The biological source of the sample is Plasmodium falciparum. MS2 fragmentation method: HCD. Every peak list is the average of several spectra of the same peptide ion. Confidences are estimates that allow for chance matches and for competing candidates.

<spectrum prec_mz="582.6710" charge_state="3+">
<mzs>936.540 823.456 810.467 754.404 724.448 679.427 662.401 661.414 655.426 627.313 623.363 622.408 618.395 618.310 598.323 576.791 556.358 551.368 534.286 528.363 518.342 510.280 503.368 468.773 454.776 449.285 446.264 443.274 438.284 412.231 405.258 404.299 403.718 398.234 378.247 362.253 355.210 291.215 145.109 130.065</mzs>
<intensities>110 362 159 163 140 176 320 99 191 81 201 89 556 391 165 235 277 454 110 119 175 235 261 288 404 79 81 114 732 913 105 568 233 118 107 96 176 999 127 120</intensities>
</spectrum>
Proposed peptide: [+144.1021]-K[+144.1021]YENIMQLFK[+144.1021] (99%)
Calculated mass: 1744.9911 Da; Backbone bonds with an ion: 7 of 9
Identified fragments: 145.109 -> whole tag | 291.215 -> y1 | 355.210 -> b3++ | 403.718 -> b4-NH3++ | 412.231 -> b4++ | 438.284 -> y2 | 468.773 -> b5++ | 551.368 -> y3 | 598.323 -> b7++ | 661.414 -> y4-H2O | 662.401 -> y4-NH3 | 679.427 -> y4 | 810.467 -> y5 | 823.456 -> b4 | 936.540 -> b5